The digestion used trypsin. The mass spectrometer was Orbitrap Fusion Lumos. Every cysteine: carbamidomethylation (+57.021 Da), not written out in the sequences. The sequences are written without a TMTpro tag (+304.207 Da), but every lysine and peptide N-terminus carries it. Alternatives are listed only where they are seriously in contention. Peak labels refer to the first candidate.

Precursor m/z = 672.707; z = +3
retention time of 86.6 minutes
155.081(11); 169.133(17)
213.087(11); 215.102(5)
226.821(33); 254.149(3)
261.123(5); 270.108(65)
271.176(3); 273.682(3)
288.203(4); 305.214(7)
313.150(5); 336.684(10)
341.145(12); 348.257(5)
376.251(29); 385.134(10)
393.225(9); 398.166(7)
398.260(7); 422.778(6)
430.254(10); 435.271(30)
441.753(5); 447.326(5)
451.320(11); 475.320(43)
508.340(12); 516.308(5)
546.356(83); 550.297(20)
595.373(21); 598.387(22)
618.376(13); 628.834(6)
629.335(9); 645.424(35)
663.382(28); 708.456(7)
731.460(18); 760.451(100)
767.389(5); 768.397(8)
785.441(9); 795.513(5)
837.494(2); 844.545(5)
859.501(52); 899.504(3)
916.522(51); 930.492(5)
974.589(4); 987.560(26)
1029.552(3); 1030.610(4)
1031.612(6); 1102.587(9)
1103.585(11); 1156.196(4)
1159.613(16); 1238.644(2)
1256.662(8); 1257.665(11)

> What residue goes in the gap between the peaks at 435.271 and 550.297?
It works out to 115.026, which fits aspartate (D) (residue mass 115.027).

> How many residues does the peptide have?
It has 17 residues.

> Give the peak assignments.
288.203 y2 +LR, 435.271 y3 +F, 550.297 y4 +D, 663.382 y5 +I, 859.501 y7 +PV, 430.254 y7(2+), 916.522 y8 +G, 987.560 y9 +A, 1102.587 y10 +D, 1159.613 y11 +G, 1256.662 y12 +P, 628.834 y12(2+), 376.251 b1 +A, 475.320 b2 +V, 546.356 b3 +A, 645.424 b4 +V, 760.451 b5 +D, 1029.552 b8 +PGD, 271.176 y2-17, 899.504 y8-17, 1238.644 y12-18, 348.257 a1, 447.326 a2, 155.081 internal PG, 213.087 internal DP, 215.102 internal VD, 254.149 internal GPV, 270.108 internal DPG, 341.145 internal PGDA, 385.134 internal DPGD, 398.166 internal PGDAG, 305.214 whole tag, 629.335 y12(2+) 13C, 1103.585 y10 13C, 1257.665 y12 13C

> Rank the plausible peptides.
{"AVAVDPGDAGPVIDFLR": "99%"}

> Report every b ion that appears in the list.
b1, b2, b3, b4, b5 and b8.

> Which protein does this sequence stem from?
Hydroxyacylglutathione hydrolase (gloB, Q6ML19), residues 29 to 45.

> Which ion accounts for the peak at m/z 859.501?
m/z 859.501 is assigned as y7, that is, the last 7 residues (PVIDFLR), charge 1+.

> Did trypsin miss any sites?
None were missed.